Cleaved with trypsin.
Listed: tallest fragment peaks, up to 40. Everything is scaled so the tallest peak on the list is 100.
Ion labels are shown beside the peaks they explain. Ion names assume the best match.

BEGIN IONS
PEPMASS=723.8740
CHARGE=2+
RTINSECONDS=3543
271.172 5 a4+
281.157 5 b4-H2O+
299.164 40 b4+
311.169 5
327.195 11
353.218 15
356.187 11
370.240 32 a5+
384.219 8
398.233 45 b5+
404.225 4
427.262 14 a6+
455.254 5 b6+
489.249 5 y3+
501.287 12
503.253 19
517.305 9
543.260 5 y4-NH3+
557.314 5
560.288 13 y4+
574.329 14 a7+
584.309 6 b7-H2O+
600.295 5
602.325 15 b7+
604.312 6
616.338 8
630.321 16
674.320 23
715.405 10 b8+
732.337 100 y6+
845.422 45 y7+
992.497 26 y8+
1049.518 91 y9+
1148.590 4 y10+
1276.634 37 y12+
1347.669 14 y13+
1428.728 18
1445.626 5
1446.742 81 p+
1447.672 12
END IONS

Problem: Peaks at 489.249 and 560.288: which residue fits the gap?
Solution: The distance between the peaks is 71.039, which fits the residue mass of alanine (A), 71.037.

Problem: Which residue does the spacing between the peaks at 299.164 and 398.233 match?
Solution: The gap comes to 99.069. The residue that fits is valine (V), residue mass 99.068.

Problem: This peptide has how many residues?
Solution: A total of 14 residues.

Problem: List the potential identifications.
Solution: VAAGVGFLGDAWQR
Probability: 99%